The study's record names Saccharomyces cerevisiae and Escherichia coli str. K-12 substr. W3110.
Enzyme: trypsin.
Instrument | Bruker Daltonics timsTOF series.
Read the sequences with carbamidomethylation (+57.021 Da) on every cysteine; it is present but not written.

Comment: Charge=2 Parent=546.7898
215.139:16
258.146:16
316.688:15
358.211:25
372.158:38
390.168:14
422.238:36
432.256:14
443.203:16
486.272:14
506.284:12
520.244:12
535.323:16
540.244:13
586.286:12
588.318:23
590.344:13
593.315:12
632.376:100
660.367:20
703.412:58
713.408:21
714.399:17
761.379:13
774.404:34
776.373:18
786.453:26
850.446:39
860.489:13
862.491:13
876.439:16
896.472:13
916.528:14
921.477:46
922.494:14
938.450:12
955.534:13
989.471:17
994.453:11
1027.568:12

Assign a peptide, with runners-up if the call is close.
EIM[Oxidation]APLFQK
Conf.: 99%

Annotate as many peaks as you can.
- y3 +FQK, 422.238
- y4 +L, 535.323
- y5 +P, 632.376
- y5(2+), 316.688
- y6 +A, 703.412
- y7 +M[Oxidation], 850.446
- b3 +EIM[Oxidation], 390.168
- y2-NH3, 258.146
- y7-CH4SO, 786.453
- b3-H2O, 372.158
- b5-H2O, 540.244
- a2, 215.139
- int PLF, 358.211
- int PLFQ, 486.272